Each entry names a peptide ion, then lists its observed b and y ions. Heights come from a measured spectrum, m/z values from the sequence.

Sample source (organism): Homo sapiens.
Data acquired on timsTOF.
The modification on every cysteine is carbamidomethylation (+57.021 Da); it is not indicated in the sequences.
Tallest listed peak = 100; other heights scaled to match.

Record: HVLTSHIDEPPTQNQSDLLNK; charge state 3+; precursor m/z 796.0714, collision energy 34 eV
516.759 71 b9²⁺
565.285 47 b10²⁺
677.852 100 y12²⁺
689.383 60 y6
931.484 16 y8
1006.987 55 b18²⁺
1032.511 24 b9
1059.543 13 y9
1120.551 45 b20²⁺
1257.643 6 y11
1483.739 12 y13

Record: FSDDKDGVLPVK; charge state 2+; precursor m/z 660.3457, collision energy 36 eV
343.234 76 y3
456.318 37 y4
465.162 69 b4
612.408 59 y6
708.284 85 b6
727.435 46 y7
765.305 53 b7
855.530 100 y8
864.373 20 b8
970.557 27 y9
977.457 46 b9
1085.584 27 y10
1173.579 7 b11

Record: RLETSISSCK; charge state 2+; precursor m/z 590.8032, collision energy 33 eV
307.143 62 y2
394.175 81 y3
481.208 9 y4
500.283 48 b4
587.315 100 b5
700.399 14 b6
782.371 41 y7
787.431 75 b7
874.463 39 b8
1034.494 16 b9

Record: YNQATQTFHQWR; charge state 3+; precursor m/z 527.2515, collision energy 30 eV
278.114 30 b2
406.172 51 b3
489.257 40 y3
552.273 53 y8²⁺
626.316 100 y4
773.384 31 y5
874.432 49 y6
1002.490 81 y7
1103.538 22 y8

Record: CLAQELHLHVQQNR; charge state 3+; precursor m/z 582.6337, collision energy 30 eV
274.122 80 b2
345.159 94 b3
545.279 50 y4
572.820 71 y9²⁺
637.342 74 y10²⁺
701.371 83 y11²⁺
736.889 59 y12²⁺
781.406 100 y6
793.432 59 y13²⁺

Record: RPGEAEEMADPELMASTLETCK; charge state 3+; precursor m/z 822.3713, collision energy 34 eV
376.186 53 y6²⁺
408.191 33 y3
537.234 34 y4
577.283 25 y10²⁺
650.318 100 y5
656.777 31 b12²⁺
690.331 57 y12²⁺
713.319 29 b13²⁺
751.365 48 y6
769.348 41 b7
778.840 58 b14²⁺
783.363 47 y14²⁺
838.398 89 y7
909.435 55 y8
971.425 29 b9
1040.475 23 y9
1086.452 21 b10
1282.602 26 y11
1312.547 13 b12

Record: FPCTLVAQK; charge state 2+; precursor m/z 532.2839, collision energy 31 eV
275.171 50 y2
405.159 45 b3
445.277 65 y4
558.361 46 y5
659.409 100 y6
718.359 64 b6
819.439 32 y7